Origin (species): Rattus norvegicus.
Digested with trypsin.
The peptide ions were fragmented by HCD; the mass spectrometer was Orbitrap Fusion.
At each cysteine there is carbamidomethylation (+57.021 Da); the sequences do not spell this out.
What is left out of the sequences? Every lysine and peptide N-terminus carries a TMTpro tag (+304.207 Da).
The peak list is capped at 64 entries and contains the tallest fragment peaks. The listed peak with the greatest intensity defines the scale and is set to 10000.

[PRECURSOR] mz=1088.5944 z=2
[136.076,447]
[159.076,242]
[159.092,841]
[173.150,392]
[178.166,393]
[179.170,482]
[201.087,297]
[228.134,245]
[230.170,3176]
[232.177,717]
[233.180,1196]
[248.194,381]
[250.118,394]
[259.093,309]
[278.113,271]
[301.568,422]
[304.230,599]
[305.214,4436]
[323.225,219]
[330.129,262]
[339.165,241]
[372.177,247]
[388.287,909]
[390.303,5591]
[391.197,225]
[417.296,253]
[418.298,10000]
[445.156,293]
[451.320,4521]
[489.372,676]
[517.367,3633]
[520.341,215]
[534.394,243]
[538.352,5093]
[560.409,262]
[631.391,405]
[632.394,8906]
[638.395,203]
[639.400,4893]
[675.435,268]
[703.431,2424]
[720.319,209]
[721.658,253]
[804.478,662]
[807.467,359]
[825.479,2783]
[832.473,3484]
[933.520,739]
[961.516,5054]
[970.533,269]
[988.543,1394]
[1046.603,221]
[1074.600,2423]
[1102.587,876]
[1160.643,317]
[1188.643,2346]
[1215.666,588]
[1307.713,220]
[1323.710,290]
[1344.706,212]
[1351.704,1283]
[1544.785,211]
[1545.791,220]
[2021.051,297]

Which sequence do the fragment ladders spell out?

With a charge of 2+, the precursor at m/z 1088.5944 amounts to 2175.174 Da as a neutral molecule.

For the y series, read from the C-terminus and start from water plus a proton (19.018):
y1 451.320: +432.302 = K(+304.21)
y2 538.352: +87.032 = S
y3 639.400: +101.048 = T
y4 825.479: +186.079 = W
y5 988.543: +163.064 = Y
y6 1102.587: +114.044 = N
y7 1215.666: +113.079 = L/I
y8 1344.706: +129.040 = E
y10 1544.785: +200.079 = a gap, perhaps A + E
Subtract the last y ion from the whole peptide (MH+): 631.40 = an unassigned stretch

b series (read from the N-terminus; start 1.007, a proton):
b1 418.298: +417.291 = L/I with the terminal +304.21
b2 517.367: +99.069 = V
b3 632.394: +115.027 = D
b4 703.431: +71.037 = A
b5 832.473: +129.042 = E
b6 961.516: +129.043 = E
b7 1074.600: +113.084 = L/I
b8 1188.643: +114.043 = N
b9 1351.704: +163.061 = Y

This spectrum was matched to LVDAEELNYWTSK, which has a computed mass of 2175.171 Da. The mass differences alone cannot distinguish L from I.

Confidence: confident, 99%
Ions assigned: 136.076 is imm(Y) | 159.092 is imm(W) | 201.087 is internal AE | 228.134 is internal LN | 250.118 is internal NY-CO | 259.093 is internal EE | 278.113 is internal NY | 305.214 is whole tag | 330.129 is internal AEE | 372.177 is internal EEL | 390.303 is a1 | 391.197 is internal LNY | 418.298 is b1 | 445.156 is internal DAEE | 451.320 is y1 | 489.372 is a2 | 517.367 is b2 | 520.341 is y2-H2O | 538.352 is y2 | 632.394 is b3 | 639.400 is y3 | 675.435 is a4 | 703.431 is b4 | 804.478 is a5 | 807.467 is y4-H2O | 825.479 is y4 | 832.473 is b5 | 933.520 is a6 | 961.516 is b6 | 970.533 is y5-H2O | 988.543 is y5 | 1046.603 is a7 | 1074.600 is b7 | 1102.587 is y6 | 1160.643 is a8 | 1188.643 is b8 | 1215.666 is y7 | 1323.710 is a9 | 1344.706 is y8 | 1351.704 is b9 | 1544.785 is y10 | 1545.791 is y10 13C